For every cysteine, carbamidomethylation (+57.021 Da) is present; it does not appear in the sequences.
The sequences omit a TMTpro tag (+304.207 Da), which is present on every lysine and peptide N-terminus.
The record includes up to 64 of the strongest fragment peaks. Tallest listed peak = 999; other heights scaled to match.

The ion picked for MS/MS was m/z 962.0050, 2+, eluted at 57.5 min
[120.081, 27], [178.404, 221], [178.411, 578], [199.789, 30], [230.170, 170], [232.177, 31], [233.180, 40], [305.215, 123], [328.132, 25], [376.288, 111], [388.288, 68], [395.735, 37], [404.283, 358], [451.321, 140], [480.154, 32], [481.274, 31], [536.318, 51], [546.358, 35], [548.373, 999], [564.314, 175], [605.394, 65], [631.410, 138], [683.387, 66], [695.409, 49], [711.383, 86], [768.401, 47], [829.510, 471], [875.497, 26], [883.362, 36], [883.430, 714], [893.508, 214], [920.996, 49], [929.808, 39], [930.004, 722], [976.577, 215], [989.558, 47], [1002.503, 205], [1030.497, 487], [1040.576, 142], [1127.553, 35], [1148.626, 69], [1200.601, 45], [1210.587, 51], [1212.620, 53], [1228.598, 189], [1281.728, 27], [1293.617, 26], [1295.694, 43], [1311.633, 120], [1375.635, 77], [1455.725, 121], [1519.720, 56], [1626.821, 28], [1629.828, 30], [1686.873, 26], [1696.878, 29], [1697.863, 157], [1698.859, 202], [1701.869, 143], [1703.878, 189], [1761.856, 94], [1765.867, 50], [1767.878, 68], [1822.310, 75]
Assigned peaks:
* 451.321 = y1 +K
* 548.373 = y2 +P
* 695.409 = y3 +M(+15.99)
* 893.508 = y5 +PT
* 1040.576 = y6 +F
* 1212.620 = y8 +GD
* 1519.720 = y10 +CF
* 404.283 = b1 +V
* 564.314 = b2 +C
* 711.383 = b3 +F
* 768.401 = b4 +G
* 883.430 = b5 +D
* 1030.497 = b6 +F
* 1127.553 = b7 +P
* 1228.598 = b8 +T
* 1375.635 = b9 +M(+15.99)
* 631.410 = y3-CH4SO
* 829.510 = y5-CH4SO
* 875.497 = y5-H2O
* 976.577 = y6-CH4SO
* 1148.626 = y8-CH4SO
* 1295.694 = y9-CH4SO
* 1455.725 = y10-CH4SO
* 1210.587 = b8-H2O
* 1311.633 = b9-CH4SO
* 376.288 = a1
* 536.318 = a2
* 683.387 = a3
* 1002.503 = a6
* 1200.601 = a8
* 930.004 = p-CH4SO²⁺
* 480.154 = int CFGD
* 120.081 = imm(F)
* 305.215 = intact tag
Best candidate: VCFGDFPTM(+15.99)PK
Chance of being right: 99%
Chemical formula: C75[13C]14H137N15[15N]4O23S2
Calculated mass: 1921.9927 Da
Backbone bonds with an ion: 10 of 10
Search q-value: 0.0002
Protein: Zinc phosphodiesterase ELAC protein 2 (ELAC2, Q9BQ52)
Position in protein: 752-762
Order not shown by the fragments: none

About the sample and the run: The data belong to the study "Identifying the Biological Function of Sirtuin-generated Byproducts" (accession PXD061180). Source species: Homo sapiens. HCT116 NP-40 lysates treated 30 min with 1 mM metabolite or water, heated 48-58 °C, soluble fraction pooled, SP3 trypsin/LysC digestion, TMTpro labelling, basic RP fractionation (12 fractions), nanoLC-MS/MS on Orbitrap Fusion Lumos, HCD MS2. Conditions of this sample: strain: HCT116; material: cell lysate; extract: soluble fraction after 48-58 °C heat gradient; multiplexed treatments: water control, O-acetyl-ADP-ribose, ADP-ribose, nicotinamide, NAD, AMP (1 mM each). Digestion enzyme: trypsin. Instrument: Orbitrap Fusion Lumos, HCD.